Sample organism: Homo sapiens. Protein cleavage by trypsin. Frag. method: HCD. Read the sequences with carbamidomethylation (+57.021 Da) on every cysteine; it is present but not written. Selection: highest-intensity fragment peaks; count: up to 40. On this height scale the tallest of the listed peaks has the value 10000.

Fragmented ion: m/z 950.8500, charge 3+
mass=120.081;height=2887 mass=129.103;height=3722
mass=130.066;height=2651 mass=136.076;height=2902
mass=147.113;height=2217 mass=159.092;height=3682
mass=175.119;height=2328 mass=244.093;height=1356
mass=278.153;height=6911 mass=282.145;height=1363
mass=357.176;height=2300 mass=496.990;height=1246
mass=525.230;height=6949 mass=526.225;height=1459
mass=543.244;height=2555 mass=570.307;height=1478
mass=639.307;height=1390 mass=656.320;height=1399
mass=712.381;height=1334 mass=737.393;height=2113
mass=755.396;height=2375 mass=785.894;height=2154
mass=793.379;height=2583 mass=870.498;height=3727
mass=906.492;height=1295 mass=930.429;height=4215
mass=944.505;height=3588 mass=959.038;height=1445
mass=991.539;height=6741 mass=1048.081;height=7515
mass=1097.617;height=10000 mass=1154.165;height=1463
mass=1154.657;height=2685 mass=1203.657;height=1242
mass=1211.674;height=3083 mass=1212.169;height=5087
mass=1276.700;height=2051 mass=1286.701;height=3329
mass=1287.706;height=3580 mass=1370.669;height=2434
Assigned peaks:
- y1 +K, 147.113
- y2 +M, 278.153
- y7, 793.379
- y8 +H, 930.429
- y12, 1370.669
- y14++ +TV, 785.894
- y16++ +IK, 906.492
- y18++ +GI, 991.539
- y19++ +I, 1048.081
- y20++ +V, 1097.617
- y21++ +I, 1154.165
- y22++ +D, 1211.674
- b5, 543.244
- b6 +I, 656.320
- b7 +V, 755.396
- b24++, 1286.701
- y1-H2O, 129.103
- b3-H2O, 282.145
- b5-H2O, 525.230
- b6-NH3, 639.307
- b7-H2O, 737.393
- p-H2O+++, 944.505
- internal QD, 244.093
- internal LQD, 357.176
- y21++ isotope, 1154.657
- y22++ isotope, 1212.169
Best hit: EGLQDIVIGIIKTVAQQIHGTEIDMK as its M+1 isotope (prob. 0.90)
Modifications: none
Chemical formula: C125H213N33O40S
Calculated monoisotopic mass: 2848.5368 Da
Share of listed intensity explained: 74%
Bond coverage: 12 of 25
Protein: Guanylate cyclase soluble subunit beta-1 (GUCY1B1, Q02153)
Location: 140-165
Precursor neutral mass: 2849.528 Da (M+1 peak)
Order not shown by the fragments: E1-Q4, G9-I10, I11-K12, T13-V14, A15-I18, G20-D24